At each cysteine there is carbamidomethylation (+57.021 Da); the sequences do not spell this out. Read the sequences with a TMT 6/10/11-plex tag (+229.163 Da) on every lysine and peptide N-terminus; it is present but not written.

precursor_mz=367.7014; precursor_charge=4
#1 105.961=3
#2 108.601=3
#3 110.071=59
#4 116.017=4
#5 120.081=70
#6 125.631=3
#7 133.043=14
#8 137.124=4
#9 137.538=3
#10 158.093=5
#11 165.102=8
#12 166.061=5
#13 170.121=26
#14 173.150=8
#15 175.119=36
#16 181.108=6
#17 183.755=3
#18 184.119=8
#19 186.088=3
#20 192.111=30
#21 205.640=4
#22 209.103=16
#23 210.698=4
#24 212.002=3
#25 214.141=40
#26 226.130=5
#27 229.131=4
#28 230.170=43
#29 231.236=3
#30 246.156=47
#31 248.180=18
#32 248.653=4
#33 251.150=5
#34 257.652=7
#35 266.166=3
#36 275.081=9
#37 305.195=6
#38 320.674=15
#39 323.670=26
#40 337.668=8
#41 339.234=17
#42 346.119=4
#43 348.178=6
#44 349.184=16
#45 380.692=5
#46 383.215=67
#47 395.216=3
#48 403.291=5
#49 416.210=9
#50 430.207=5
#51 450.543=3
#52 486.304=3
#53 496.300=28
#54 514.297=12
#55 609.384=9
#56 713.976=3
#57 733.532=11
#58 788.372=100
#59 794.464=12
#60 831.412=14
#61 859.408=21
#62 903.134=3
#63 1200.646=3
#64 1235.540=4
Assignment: HFCGGALIHAR 99%
Modifications: only the fixed ones | Calculated monoisotopic mass: 1466.7768 Da | Precursor mass error: -0.2 ppm | Cleavages seen: 9 of 10 | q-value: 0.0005 | Protein's organism: Homo sapiens | Measured neutral mass: 1466.776 Da
Labelled peaks:
mz,ion
110.071,H immonium
120.081,F immonium
133.043,C(cam) immonium
158.093,y1-NH3
175.119,y1
181.108,int. HA-CO
184.119,b1++
186.088,int. GGA
192.111,y3++
209.103,int. HA
229.131,y2-NH3
230.170,cleaved tag
246.156,y2
248.653,y4++
251.150,int. IH
257.652,b2++
275.081,int. CGG
305.195,y5++
337.668,b3++
339.234,a1
346.119,int. CGGA
383.215,y3
430.207,b6++
486.304,a2
496.300,y4
514.297,b2
609.384,y5
788.372,b5
794.464,y8
831.412,a6
859.408,b6

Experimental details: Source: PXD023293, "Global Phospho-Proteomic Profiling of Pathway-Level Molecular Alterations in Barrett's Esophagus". The origin of the sample is Homo sapiens. Experimental condition: material: esophageal biopsy; multiplexed: Barrett's esophagus, paired adjacent normal and non-Barrett's control biopsies. Digestion was done with trypsin. For these measurements the instrument was Q Exactive HF-X. Note that fragments of known charge are reported as if singly charged.